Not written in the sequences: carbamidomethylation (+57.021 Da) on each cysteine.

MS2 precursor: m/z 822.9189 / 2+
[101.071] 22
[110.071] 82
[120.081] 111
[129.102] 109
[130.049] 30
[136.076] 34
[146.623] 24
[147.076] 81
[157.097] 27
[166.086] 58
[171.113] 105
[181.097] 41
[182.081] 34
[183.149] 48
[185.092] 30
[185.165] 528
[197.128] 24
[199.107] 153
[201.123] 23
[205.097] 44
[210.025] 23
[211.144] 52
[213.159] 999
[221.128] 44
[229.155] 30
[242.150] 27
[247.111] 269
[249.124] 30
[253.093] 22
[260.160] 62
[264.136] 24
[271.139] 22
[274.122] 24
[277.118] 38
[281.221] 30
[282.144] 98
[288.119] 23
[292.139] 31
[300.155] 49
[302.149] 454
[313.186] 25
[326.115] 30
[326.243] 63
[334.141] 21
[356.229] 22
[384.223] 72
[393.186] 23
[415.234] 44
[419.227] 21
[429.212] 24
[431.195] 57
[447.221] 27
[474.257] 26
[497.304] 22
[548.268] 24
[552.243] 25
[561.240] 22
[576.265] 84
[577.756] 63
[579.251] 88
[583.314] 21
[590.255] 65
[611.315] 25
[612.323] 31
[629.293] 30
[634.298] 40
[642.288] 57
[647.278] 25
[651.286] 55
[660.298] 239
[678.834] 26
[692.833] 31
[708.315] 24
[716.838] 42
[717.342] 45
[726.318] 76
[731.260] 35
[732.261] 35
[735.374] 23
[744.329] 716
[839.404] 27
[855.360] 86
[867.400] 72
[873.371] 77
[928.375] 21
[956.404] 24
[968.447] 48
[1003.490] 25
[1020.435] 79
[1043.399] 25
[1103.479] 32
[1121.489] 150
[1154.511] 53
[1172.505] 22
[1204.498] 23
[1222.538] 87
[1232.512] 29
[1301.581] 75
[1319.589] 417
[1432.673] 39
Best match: VIIPTTFEPGHTGEF
Assignment confidence: very high
Molecular formula: C77H113N17O23
Calculated mass: 1643.8195 Da
Mass error: +2.3 ppm
Share of listed intensity explained: 66%
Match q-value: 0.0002
Observed mass: 1643.823 Da
Order not shown by the fragments: V1-I2, H11-E14
Annotation: immonium H = 110.071, immonium F = 120.081, y1 = 166.086, internal PT-CO = 171.113, internal PT-H2O = 181.097, internal IP-CO = 183.149, a2 = 185.165, internal PT = 199.107, internal IP = 211.144, b2 = 213.159, internal TF-CO = 221.128, internal TF = 249.124, y2-H2O = 277.118, internal PTT-H2O = 282.144, internal TGE = 288.119, internal PGH = 292.139, internal PTT = 300.155, b3 = 326.243, y3-H2O = 334.141, internal PGHT = 393.186, internal PTTF = 447.221, y10-H2O²⁺ = 552.243, internal PTTFE = 576.265, internal PGHTGE = 579.251, y5 = 590.255, y6 = 647.278, y12-H2O²⁺ = 651.286, y12²⁺ = 660.298, y13²⁺ = 716.838, y13²⁺+i = 717.342, y7-H2O = 726.318, y7 = 744.329, y8-H2O = 855.360, y8 = 873.371, y9 = 1020.435, y10-H2O = 1103.479, y10 = 1121.489, y11 = 1222.538, y12-H2O = 1301.581, y12 = 1319.589, y13 = 1432.673

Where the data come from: The sample was obtained from Homo sapiens. Conditions of this sample: material: prefrontal cortex, sarkosyl-insoluble filament extract; clinical group: FTLD-TDP type C; extract: sarkosyl-insoluble, chymotrypsin digest; fraction: 4. Enzyme: chymotrypsin. MS instrument: Q Exactive Plus | fragmentation: HCD.